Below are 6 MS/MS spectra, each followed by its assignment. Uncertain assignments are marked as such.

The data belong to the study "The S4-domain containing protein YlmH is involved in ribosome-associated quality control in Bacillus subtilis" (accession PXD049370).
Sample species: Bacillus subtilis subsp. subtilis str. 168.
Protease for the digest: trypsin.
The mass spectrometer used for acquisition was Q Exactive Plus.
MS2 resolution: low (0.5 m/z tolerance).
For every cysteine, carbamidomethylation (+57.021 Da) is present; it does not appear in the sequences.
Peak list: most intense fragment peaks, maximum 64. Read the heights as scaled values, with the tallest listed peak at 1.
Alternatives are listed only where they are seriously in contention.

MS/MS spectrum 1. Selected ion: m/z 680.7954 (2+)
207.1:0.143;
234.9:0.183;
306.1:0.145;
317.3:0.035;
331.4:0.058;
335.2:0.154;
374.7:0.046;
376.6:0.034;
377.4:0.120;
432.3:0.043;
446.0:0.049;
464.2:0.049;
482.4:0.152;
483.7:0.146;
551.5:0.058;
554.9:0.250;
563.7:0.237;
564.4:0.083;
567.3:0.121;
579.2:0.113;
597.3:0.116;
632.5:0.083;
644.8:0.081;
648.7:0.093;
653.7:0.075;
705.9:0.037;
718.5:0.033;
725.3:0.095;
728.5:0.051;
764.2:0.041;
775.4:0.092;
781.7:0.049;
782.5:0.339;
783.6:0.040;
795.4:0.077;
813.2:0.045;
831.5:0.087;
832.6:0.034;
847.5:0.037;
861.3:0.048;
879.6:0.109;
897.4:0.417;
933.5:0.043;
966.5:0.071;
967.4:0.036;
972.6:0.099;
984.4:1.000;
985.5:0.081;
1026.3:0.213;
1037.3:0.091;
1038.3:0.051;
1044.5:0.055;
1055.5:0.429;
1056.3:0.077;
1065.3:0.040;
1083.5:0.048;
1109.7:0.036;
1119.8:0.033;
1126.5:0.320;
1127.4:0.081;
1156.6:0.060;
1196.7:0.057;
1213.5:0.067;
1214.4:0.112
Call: SFAASN(+0.98)GQDFGMK
P(correct): 0.99
Calculated mass: 1359.5765 Da | Matched intensity: 70% | Backbone bonds with an ion: 11 of 12
Explained peaks:
207.1:0.143 [a2];
234.9:0.183 [b2];
306.1:0.145 [b3];
317.3:0.035 [y3-H2O];
331.4:0.058 [none];
335.2:0.154 [y3];
374.7:0.046 [none];
376.6:0.034 [none];
377.4:0.120 [b4];
432.3:0.043 [none];
446.0:0.049 [none];
464.2:0.049 [none];
482.4:0.152 [y4];
483.7:0.146 [y9-H2O²⁺];
551.5:0.058 [none];
554.9:0.250 [y11-H2O²⁺];
563.7:0.237 [y11²⁺];
564.4:0.083 [none];
567.3:0.121 [none];
579.2:0.113 [b6];
597.3:0.116 [y5];
632.5:0.083 [none];
644.8:0.081 [none];
648.7:0.093 [none];
653.7:0.075 [none];
705.9:0.037 [none];
718.5:0.033 [none];
725.3:0.095 [y6];
728.5:0.051 [none];
764.2:0.041 [none];
775.4:0.092 [none];
781.7:0.049 [none];
782.5:0.339 [y7];
783.6:0.040 [y7 M+1];
795.4:0.077 [none];
813.2:0.045 [none];
831.5:0.087 [none];
832.6:0.034 [none];
847.5:0.037 [none];
861.3:0.048 [b9-H2O];
879.6:0.109 [none];
897.4:0.417 [y8];
933.5:0.043 [none];
966.5:0.071 [y9-H2O];
967.4:0.036 [none];
972.6:0.099 [none];
984.4:1.000 [y9];
985.5:0.081 [y9 M+1];
1026.3:0.213 [b10];
1037.3:0.091 [none];
1038.3:0.051 [none];
1044.5:0.055 [none];
1055.5:0.429 [y10];
1056.3:0.077 [y10 M+1];
1065.3:0.040 [b11-H2O];
1083.5:0.048 [b11];
1109.7:0.036 [none];
1119.8:0.033 [none];
1126.5:0.320 [y11];
1127.4:0.081 [y11 M+1];
1156.6:0.060 [none];
1196.7:0.057 [none];
1213.5:0.067 [none];
1214.4:0.112 [b12]

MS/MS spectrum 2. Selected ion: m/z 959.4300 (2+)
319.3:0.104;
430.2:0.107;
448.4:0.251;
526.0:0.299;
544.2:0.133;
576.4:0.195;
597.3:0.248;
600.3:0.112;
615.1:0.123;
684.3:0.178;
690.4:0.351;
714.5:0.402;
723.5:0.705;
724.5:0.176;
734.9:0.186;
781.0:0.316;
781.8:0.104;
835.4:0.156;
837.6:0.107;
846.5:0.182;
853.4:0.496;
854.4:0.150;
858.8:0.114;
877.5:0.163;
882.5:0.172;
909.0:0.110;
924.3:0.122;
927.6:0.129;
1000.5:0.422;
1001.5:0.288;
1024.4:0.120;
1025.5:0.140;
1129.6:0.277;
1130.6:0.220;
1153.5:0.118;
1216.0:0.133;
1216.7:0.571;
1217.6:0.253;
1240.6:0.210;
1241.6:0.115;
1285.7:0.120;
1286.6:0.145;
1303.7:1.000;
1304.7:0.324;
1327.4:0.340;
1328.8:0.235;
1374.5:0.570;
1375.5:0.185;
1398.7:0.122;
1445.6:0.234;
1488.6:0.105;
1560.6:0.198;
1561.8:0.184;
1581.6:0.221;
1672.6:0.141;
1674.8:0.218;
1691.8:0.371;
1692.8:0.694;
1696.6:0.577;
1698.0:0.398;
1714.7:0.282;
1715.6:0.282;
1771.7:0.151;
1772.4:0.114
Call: (+42.01)-LAMDAASSEFYNKEDGK
P(correct): 0.65
Explained peaks:
319.3:0.104 [y3];
430.2:0.107 [y4-H2O];
448.4:0.251 [y4];
526.0:0.299 [none];
544.2:0.133 [b5];
576.4:0.195 [y5];
597.3:0.248 [b6-H2O];
600.3:0.112 [none];
615.1:0.123 [none];
684.3:0.178 [b7-H2O];
690.4:0.351 [y6];
714.5:0.402 [y13-H2O²⁺];
723.5:0.705 [y13²⁺];
724.5:0.176 [none];
734.9:0.186 [none];
781.0:0.316 [y14²⁺];
781.8:0.104 [none];
835.4:0.156 [y7-H2O];
837.6:0.107 [none];
846.5:0.182 [y15²⁺];
853.4:0.496 [y7];
854.4:0.150 [y7 M+1];
858.8:0.114 [none];
877.5:0.163 [none];
882.5:0.172 [none];
909.0:0.110 [none];
924.3:0.122 [none];
927.6:0.129 [none];
1000.5:0.422 [y8];
1001.5:0.288 [y8 M+1];
1024.4:0.120 [none];
1025.5:0.140 [none];
1129.6:0.277 [y9];
1130.6:0.220 [y9 M+1];
1153.5:0.118 [none];
1216.0:0.133 [none];
1216.7:0.571 [y10];
1217.6:0.253 [y10 M+1];
1240.6:0.210 [none];
1241.6:0.115 [none];
1285.7:0.120 [y11-H2O];
1286.6:0.145 [y11-NH3];
1303.7:1.000 [y11];
1304.7:0.324 [y11 M+1];
1327.4:0.340 [none];
1328.8:0.235 [none];
1374.5:0.570 [y12];
1375.5:0.185 [y12 M+1];
1398.7:0.122 [none];
1445.6:0.234 [y13];
1488.6:0.105 [none];
1560.6:0.198 [y14];
1561.8:0.184 [y14 M+1];
1581.6:0.221 [none];
1672.6:0.141 [none];
1674.8:0.218 [y15-NH3];
1691.8:0.371 [y15];
1692.8:0.694 [none];
1696.6:0.577 [none];
1698.0:0.398 [none];
1714.7:0.282 [b15];
1715.6:0.282 [b15 M+1];
1771.7:0.151 [b16];
1772.4:0.114 [none]

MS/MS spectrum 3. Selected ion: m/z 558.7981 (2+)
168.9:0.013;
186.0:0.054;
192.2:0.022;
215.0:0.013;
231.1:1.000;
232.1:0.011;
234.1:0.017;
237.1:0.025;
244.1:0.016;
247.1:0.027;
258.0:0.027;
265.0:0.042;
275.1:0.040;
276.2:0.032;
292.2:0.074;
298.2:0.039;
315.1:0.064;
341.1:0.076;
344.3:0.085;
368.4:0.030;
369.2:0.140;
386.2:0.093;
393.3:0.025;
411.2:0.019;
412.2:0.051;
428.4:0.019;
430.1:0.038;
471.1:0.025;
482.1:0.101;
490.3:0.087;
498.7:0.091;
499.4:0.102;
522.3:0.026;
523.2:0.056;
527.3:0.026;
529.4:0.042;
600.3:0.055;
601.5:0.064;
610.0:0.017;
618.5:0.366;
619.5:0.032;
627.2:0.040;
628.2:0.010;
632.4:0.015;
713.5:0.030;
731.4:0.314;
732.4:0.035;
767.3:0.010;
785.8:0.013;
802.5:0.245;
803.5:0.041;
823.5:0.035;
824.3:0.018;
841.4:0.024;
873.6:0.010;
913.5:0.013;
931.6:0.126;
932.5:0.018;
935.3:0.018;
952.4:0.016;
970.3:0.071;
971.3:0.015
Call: ANQ(+0.98)AIQTLEK
P(correct): 0.98
Calculated mass: 1115.5823 Da | Matched intensity: 50% | Backbone bonds with an ion: 7 of 9
Explained peaks:
168.9:0.013 [none];
186.0:0.054 [b2];
192.2:0.022 [none];
215.0:0.013 [none];
231.1:1.000 [none];
232.1:0.011 [none];
234.1:0.017 [none];
237.1:0.025 [none];
244.1:0.016 [none];
247.1:0.027 [none];
258.0:0.027 [none];
265.0:0.042 [none];
275.1:0.040 [none];
276.2:0.032 [none];
292.2:0.074 [none];
298.2:0.039 [b3-NH3];
315.1:0.064 [b3];
341.1:0.076 [none];
344.3:0.085 [none];
368.4:0.030 [none];
369.2:0.140 [b4-NH3];
386.2:0.093 [b4];
393.3:0.025 [none];
411.2:0.019 [none];
412.2:0.051 [none];
428.4:0.019 [none];
430.1:0.038 [none];
471.1:0.025 [none];
482.1:0.101 [b5-NH3];
490.3:0.087 [y4];
498.7:0.091 [none];
499.4:0.102 [b5];
522.3:0.026 [none];
523.2:0.056 [y9²⁺];
527.3:0.026 [none];
529.4:0.042 [none];
600.3:0.055 [y5-H2O];
601.5:0.064 [y5-NH3];
610.0:0.017 [none];
618.5:0.366 [y5];
619.5:0.032 [y5 M+1];
627.2:0.040 [b6];
628.2:0.010 [b6 M+1];
632.4:0.015 [none];
713.5:0.030 [y6-H2O];
731.4:0.314 [y6];
732.4:0.035 [y6 M+1];
767.3:0.010 [none];
785.8:0.013 [none];
802.5:0.245 [y7];
803.5:0.041 [y7 M+1];
823.5:0.035 [b8-H2O];
824.3:0.018 [none];
841.4:0.024 [b8];
873.6:0.010 [none];
913.5:0.013 [none];
931.6:0.126 [y8];
932.5:0.018 [y8 M+1];
935.3:0.018 [none];
952.4:0.016 [none];
970.3:0.071 [none];
971.3:0.015 [none]

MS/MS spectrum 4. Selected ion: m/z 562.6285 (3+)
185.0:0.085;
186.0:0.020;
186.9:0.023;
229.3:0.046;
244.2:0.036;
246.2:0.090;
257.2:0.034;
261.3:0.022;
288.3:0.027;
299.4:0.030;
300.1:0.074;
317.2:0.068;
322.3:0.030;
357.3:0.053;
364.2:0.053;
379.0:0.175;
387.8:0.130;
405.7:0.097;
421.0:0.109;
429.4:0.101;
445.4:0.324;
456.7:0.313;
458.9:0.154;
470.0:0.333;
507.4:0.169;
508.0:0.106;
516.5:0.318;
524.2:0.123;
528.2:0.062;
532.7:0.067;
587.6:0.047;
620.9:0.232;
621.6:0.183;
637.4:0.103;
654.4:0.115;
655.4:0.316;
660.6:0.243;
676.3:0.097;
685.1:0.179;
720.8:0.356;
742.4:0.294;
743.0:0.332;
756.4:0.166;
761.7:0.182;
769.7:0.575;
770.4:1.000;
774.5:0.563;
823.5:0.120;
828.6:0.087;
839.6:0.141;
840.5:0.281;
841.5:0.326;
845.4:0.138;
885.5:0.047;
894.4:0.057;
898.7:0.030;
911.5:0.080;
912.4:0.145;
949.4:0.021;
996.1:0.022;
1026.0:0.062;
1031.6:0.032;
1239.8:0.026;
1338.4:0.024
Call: LAN(+0.98)EILDAANNTGAAVK
P(correct): 0.95
Calculated mass: 1684.8632 Da | Matched intensity: 62% | Backbone bonds with an ion: 10 of 16
Explained peaks:
185.0:0.085 [none];
186.0:0.020 [none];
186.9:0.023 [none];
229.3:0.046 [y2-NH3];
244.2:0.036 [none];
246.2:0.090 [y2];
257.2:0.034 [none];
261.3:0.022 [none];
288.3:0.027 [none];
299.4:0.030 [y3-H2O];
300.1:0.074 [b3];
317.2:0.068 [y3];
322.3:0.030 [none];
357.3:0.053 [none];
364.2:0.053 [none];
379.0:0.175 [y8-H2O²⁺];
387.8:0.130 [y8²⁺];
405.7:0.097 [none];
421.0:0.109 [none];
429.4:0.101 [b4];
445.4:0.324 [y5];
456.7:0.313 [b9²⁺];
458.9:0.154 [y10²⁺];
470.0:0.333 [none];
507.4:0.169 [y11-H2O²⁺];
508.0:0.106 [none];
516.5:0.318 [y11²⁺];
524.2:0.123 [b5-H2O];
528.2:0.062 [none];
532.7:0.067 [none];
587.6:0.047 [none];
620.9:0.232 [none];
621.6:0.183 [b12²⁺];
637.4:0.103 [b6-H2O];
654.4:0.115 [none];
655.4:0.316 [b6];
660.6:0.243 [y7];
676.3:0.097 [b14-H2O²⁺];
685.1:0.179 [y14-H2O²⁺ or b14²⁺];
720.8:0.356 [b15²⁺];
742.4:0.294 [none];
743.0:0.332 [none];
756.4:0.166 [none];
761.7:0.182 [b16-H2O²⁺];
769.7:0.575 [none];
770.4:1.000 [b7 or b16²⁺];
774.5:0.563 [y8];
823.5:0.120 [b8-H2O];
828.6:0.087 [none];
839.6:0.141 [none];
840.5:0.281 [none];
841.5:0.326 [b8];
845.4:0.138 [y9];
885.5:0.047 [none];
894.4:0.057 [b9-H2O];
898.7:0.030 [none];
911.5:0.080 [none];
912.4:0.145 [b9];
949.4:0.021 [none];
996.1:0.022 [none];
1026.0:0.062 [none];
1031.6:0.032 [y11];
1239.8:0.026 [y13-H2O];
1338.4:0.024 [none]

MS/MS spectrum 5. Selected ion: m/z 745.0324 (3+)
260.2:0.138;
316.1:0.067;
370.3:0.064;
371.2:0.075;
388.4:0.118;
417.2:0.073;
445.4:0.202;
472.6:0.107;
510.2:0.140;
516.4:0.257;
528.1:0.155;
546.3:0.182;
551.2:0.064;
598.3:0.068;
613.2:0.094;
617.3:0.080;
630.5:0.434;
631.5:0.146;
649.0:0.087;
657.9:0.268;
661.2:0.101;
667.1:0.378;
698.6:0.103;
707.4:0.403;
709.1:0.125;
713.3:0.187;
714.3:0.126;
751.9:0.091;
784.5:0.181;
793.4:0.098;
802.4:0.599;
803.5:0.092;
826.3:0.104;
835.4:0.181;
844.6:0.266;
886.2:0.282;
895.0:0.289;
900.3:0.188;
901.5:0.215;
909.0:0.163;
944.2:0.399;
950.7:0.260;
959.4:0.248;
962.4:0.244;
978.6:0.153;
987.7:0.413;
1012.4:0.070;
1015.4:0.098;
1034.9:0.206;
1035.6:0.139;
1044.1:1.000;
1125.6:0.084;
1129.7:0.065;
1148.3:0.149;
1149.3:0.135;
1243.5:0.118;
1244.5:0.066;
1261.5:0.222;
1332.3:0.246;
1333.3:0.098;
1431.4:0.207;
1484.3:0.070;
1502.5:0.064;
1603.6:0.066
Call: (+42.01)-SGETEDSTIADIAVATNAGQIK
P(correct): 0.85
Calculated mass: 2232.0758 Da | Matched intensity: 70% | Backbone bonds with an ion: 16 of 21
Explained peaks:
260.2:0.138 [y2];
316.1:0.067 [b3];
370.3:0.064 [y3-H2O];
371.2:0.075 [y3-NH3];
388.4:0.118 [y3];
417.2:0.073 [b4];
445.4:0.202 [y4];
472.6:0.107 [none];
510.2:0.140 [none];
516.4:0.257 [y5];
528.1:0.155 [b5-H2O];
546.3:0.182 [b5];
551.2:0.064 [none];
598.3:0.068 [none];
613.2:0.094 [none];
617.3:0.080 [none];
630.5:0.434 [y6];
631.5:0.146 [none];
649.0:0.087 [none];
657.9:0.268 [b13-H2O²⁺];
661.2:0.101 [b6];
667.1:0.378 [b13²⁺];
698.6:0.103 [none];
707.4:0.403 [b14-H2O²⁺];
709.1:0.125 [none];
713.3:0.187 [y7-H2O];
714.3:0.126 [none];
751.9:0.091 [b15²⁺];
784.5:0.181 [none];
793.4:0.098 [b16-H2O²⁺];
802.4:0.599 [y8];
803.5:0.092 [y8 M+1];
826.3:0.104 [none];
835.4:0.181 [y17-H2O²⁺];
844.6:0.266 [y17²⁺];
886.2:0.282 [none];
895.0:0.289 [b18²⁺];
900.3:0.188 [none];
901.5:0.215 [y9];
909.0:0.163 [y18²⁺];
944.2:0.399 [none];
950.7:0.260 [y19-H2O²⁺];
959.4:0.248 [y19²⁺];
962.4:0.244 [b9];
978.6:0.153 [b20-H2O²⁺];
987.7:0.413 [b20²⁺];
1012.4:0.070 [none];
1015.4:0.098 [none];
1034.9:0.206 [none];
1035.6:0.139 [none];
1044.1:1.000 [b21²⁺];
1125.6:0.084 [none];
1129.7:0.065 [none];
1148.3:0.149 [b11];
1149.3:0.135 [b11 M+1];
1243.5:0.118 [b12-H2O];
1244.5:0.066 [b12-H2O M+1];
1261.5:0.222 [b12];
1332.3:0.246 [none];
1333.3:0.098 [none];
1431.4:0.207 [none];
1484.3:0.070 [none];
1502.5:0.064 [b15];
1603.6:0.066 [b16]

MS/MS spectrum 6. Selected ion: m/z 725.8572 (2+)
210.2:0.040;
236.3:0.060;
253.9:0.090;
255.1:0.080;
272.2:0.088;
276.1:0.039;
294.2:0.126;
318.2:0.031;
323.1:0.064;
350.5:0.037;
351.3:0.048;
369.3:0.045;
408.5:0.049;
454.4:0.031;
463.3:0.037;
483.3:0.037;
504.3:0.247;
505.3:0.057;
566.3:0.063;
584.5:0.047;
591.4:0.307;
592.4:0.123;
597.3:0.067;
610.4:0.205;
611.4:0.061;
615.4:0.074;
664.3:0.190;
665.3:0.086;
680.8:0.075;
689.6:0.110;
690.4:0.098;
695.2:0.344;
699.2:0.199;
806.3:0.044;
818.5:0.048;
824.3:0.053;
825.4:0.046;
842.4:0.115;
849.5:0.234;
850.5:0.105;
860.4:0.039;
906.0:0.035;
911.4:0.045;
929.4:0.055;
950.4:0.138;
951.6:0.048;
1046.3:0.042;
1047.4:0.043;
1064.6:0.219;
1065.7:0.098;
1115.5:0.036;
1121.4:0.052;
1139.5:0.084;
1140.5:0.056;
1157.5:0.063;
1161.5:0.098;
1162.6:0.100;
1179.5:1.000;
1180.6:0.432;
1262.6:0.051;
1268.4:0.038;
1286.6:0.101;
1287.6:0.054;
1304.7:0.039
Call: (+42.01)-TKDNTEESPIFK
P(correct): 0.80
Not ruled out: TK(+42.01)DNTEESPIFK (0.05)
The site of the modification is ambiguous.
Explained peaks, assuming the first:
210.2:0.040 [none];
236.3:0.060 [none];
253.9:0.090 [none];
255.1:0.080 [none];
272.2:0.088 [b2];
276.1:0.039 [none];
294.2:0.126 [y2];
318.2:0.031 [none];
323.1:0.064 [none];
350.5:0.037 [none];
351.3:0.048 [none];
369.3:0.045 [b3-H2O];
408.5:0.049 [none];
454.4:0.031 [none];
463.3:0.037 [none];
483.3:0.037 [b4-H2O];
504.3:0.247 [y4];
505.3:0.057 [y4 M+1];
566.3:0.063 [none];
584.5:0.047 [none];
591.4:0.307 [y5];
592.4:0.123 [y5 M+1];
597.3:0.067 [none];
610.4:0.205 [none];
611.4:0.061 [none];
615.4:0.074 [none];
664.3:0.190 [none];
665.3:0.086 [none];
680.8:0.075 [none];
689.6:0.110 [none];
690.4:0.098 [none];
695.2:0.344 [none];
699.2:0.199 [none];
806.3:0.044 [none];
818.5:0.048 [none];
824.3:0.053 [none];
825.4:0.046 [none];
842.4:0.115 [b7-H2O];
849.5:0.234 [y7];
850.5:0.105 [y7 M+1];
860.4:0.039 [b7];
906.0:0.035 [none];
911.4:0.045 [none];
929.4:0.055 [b8-H2O];
950.4:0.138 [y8];
951.6:0.048 [y8 M+1];
1046.3:0.042 [none];
1047.4:0.043 [y9-NH3];
1064.6:0.219 [y9];
1065.7:0.098 [y9 M+1];
1115.5:0.036 [none];
1121.4:0.052 [none];
1139.5:0.084 [b10-H2O];
1140.5:0.056 [none];
1157.5:0.063 [b10];
1161.5:0.098 [y10-H2O];
1162.6:0.100 [y10-NH3];
1179.5:1.000 [y10];
1180.6:0.432 [y10 M+1];
1262.6:0.051 [none];
1268.4:0.038 [none];
1286.6:0.101 [b11-H2O];
1287.6:0.054 [none];
1304.7:0.039 [b11]